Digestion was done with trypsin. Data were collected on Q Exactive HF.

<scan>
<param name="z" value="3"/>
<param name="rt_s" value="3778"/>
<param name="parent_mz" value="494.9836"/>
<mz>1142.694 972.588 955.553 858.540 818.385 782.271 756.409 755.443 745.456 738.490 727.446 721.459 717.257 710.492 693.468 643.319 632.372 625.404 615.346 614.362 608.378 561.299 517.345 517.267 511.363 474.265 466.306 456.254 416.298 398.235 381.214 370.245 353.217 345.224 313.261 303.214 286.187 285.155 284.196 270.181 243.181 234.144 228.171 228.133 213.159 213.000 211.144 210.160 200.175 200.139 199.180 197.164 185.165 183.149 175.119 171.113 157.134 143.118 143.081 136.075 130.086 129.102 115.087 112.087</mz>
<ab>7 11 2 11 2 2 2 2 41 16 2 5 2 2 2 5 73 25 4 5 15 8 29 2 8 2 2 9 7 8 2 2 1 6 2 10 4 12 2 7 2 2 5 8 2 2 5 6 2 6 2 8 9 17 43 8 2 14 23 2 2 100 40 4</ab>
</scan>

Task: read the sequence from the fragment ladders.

Neutral mass 1481.929 Da (precursor m/z 494.9836, 3+).

The y series is read from the C-terminus and starts from water plus a proton (19.018):
y1 175.119: +156.101 = R
y2 303.214: +128.095 = K
y3 416.298: +113.084 = L/I
y4 517.345: +101.047 = T
y5 632.372: +115.027 = D
y6 745.456: +113.084 = L/I
y7 858.540: +113.084 = L/I
y8 972.588: +114.048 = N
y10 1142.694: +170.106 = perhaps A + V, or G + L/I (order unknown)
Intact peptide (MH+) less the final y ion: 340.24 = a stretch of undetermined residues

Reading from the N-terminal end, the b series starts at a proton (1.007):
b2 228.171: +227.164 = perhaps K + V (order unknown)
b(n) 511.363: +283.192 = a stretch of undetermined residues
b(n) 625.404: +114.041 = N
b(n) 738.490: +113.086 = L/I

Across the two ladders, b 228.171 to the complement of y 1142.694: 113.08 = L/I

These singly charged ions give only part of the sequence: <gap 227.164>L<gap 170.106>NLLDTLKR. L is written for L/I.

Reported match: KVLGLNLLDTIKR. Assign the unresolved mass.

- KV: calculated 227.163, observed 227.164
- GL: calculated 170.106, observed 170.106
Peptide mass: 1481.929 Da (calculated).

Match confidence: firm
Interpreted peaks: 632.372: y5, 175.119: y1, 745.456: y6, 517.345: y4, 625.404: b6, 738.490: b7, 608.378: b6-NH3, 143.118: int LG-CO, 285.155: int GLN, 858.540: y7, 972.588: y8, 303.214: y2, 185.165: int VL-CO, 228.133: int LN, 171.113: int LG, 511.363: b5, 416.298: y3, 270.181: int VLG, 1142.694: y10, 200.139: y3-NH3++, 210.160: b2-H2O, 614.362: y5-H2O, 721.459: b7-NH3, 211.144: b2-NH3, 228.171: b2, 112.087: imm. R-NH3, 615.346: y5-NH3, 286.187: y2-NH3, 710.492: a7, 213.159: int VL, 284.196: int LGL, 727.446: y6-H2O, 955.553: y8-NH3, 313.261: a3, 200.175: a2